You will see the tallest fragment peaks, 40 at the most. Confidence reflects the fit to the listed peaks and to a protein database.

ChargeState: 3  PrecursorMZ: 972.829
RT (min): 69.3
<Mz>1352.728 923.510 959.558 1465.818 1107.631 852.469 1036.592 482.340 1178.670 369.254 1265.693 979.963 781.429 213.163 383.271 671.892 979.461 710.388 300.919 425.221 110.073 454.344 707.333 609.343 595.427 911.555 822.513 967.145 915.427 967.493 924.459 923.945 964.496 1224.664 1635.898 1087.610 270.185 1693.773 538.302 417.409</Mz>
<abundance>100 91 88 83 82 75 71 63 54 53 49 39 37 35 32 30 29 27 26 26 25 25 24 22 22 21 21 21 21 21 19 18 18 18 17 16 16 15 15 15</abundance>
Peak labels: 959.558: y8; 1087.610: y9; 1224.664: y10; 915.427: b15^2; 979.461: b16^2; 967.145: parent-NH3^3; 110.073: imm H; 979.963: b16^2 isotope
Top hit: MDDREIFEELTT(+27.99)LAHQPAIWFVAR
Match confidence: 0.10
Alternatives: MDDREIFEELT(+27.99)TLAHQPAIWFVAR, 0.10; (+27.99)-MDDREIFEELTTLAHQPAIWFVAR, 0.10; other, 0.70
Measured neutral mass: 2915.465 Da

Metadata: Sample conditions: material: bacterial cells; medium: meat simulation medium; time: exponential growth phase. Digest: trypsin. Peptides were fragmented with HCD and the spectra were recorded on Q Exactive HF-X.